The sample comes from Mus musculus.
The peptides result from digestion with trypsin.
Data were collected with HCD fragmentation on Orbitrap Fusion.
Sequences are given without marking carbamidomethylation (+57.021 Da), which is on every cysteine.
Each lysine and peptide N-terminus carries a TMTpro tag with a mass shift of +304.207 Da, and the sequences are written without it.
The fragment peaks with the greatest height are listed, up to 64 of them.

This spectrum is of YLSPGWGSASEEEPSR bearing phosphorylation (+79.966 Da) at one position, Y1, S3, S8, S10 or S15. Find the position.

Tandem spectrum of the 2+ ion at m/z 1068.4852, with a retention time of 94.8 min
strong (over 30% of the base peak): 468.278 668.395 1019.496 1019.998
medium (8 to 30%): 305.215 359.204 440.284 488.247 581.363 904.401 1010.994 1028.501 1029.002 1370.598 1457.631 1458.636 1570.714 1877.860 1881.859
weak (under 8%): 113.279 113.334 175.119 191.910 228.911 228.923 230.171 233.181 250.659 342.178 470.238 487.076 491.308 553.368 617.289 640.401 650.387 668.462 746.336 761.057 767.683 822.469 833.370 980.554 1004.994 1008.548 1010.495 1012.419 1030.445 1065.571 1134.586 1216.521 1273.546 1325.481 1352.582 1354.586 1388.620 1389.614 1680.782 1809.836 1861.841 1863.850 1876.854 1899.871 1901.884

Checked against y7 at 833.370 and y8 at 904.401: S8 fits, no fit for S10. Modification at S8 explains b3 at 668.395, b5 at 822.469 and b6 at 1008.548; modification at S3 does not. Judged by b1 at 468.278, b2 at 581.363 and b3 at 668.395, the fit is to S8 and not to Y1. The location is S8: YLSPGWGS[Phospho]ASEEEPSR.

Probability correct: 99%
Peak identities:
y1 175.119
y3 359.204
y4 488.247
y5 617.289
y6 746.336
y7 833.370
y8 904.401
b1 468.278
b2 581.363
b3 668.395
b5 822.469
b6 1008.548
b7 1065.571
y3-NH3 342.178
y4-H2O 470.238
y10-H3PO4 1030.445
y11-H3PO4 1216.521
y12-H3PO4 1273.546
y13-H3PO4 1370.598
y14-H3PO4 1457.631
y15-H3PO4 1570.714
b3-H2O 650.387
b8-H3PO4 1134.586
a1 440.284
a2 553.368
a3 640.401
a6 980.554
precursor-H3PO4++ 1019.496
whole tag 305.215
precursor-H3PO4++ M+1 1019.998
y14-H3PO4 M+1 1458.636